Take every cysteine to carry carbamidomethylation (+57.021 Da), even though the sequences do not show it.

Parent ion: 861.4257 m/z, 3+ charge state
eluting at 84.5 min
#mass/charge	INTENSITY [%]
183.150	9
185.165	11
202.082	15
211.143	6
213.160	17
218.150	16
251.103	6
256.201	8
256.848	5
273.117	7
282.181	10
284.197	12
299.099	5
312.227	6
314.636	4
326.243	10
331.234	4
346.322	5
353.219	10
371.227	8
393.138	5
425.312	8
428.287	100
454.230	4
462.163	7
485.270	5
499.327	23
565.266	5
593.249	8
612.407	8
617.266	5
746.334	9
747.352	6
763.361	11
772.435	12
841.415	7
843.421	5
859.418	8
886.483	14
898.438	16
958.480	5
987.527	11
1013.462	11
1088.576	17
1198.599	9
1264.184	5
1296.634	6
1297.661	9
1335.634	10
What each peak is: [(218.150, "y2 +AK"), (331.234, "y3 +L"), (428.287, "y4 +P"), (499.327, "y5 +A"), (612.407, "y6 +L"), (772.435, "y7 +C"), (886.483, "y8 +N"), (987.527, "y9 +T"), (1088.576, "y10 +T"), (1335.634, "y12 +SC"), (393.138, "b3 +YDN"), (763.361, "b6 +SLK[Acetyl]"), (462.163, "b4-H2O"), (746.334, "b6-NH3"), (859.418, "b7-NH3"), (958.480, "b8-NH3"), (251.103, "a2"), (183.150, "internal PL-CO"), (185.165, "internal IV-CO"), (202.082, "internal NS"), (211.143, "internal PL"), (213.160, "internal IV"), (256.201, "internal LK[Acetyl]-CO"), (273.117, "internal SNA"), (282.181, "internal LAP"), (284.197, "internal LK[Acetyl]"), (353.219, "internal APLA"), (371.227, "internal SLK[Acetyl]"), (485.270, "internal NSLK[Acetyl]")]
Best hit: YDNSLK[Acetyl]IVSNASCTTNCLAPLAK - firm, 99%
Modifications: acetylation on K6
Theoretical neutral mass: 2581.2516 Da
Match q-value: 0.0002
Order taken from the database: Y1-N3, S4-K6, I7-A11, S12-C13, A22-K23

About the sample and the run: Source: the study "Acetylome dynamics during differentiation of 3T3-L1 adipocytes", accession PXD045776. Organism(s): Mus musculus. The sample: strain: 3T3-L1; material: differentiating adipocyte cells; extract: acetyl-lysine peptide immunoaffinity enrichment. Enzyme: trypsin. Measurements were performed with Q Exactive HF as the instrument.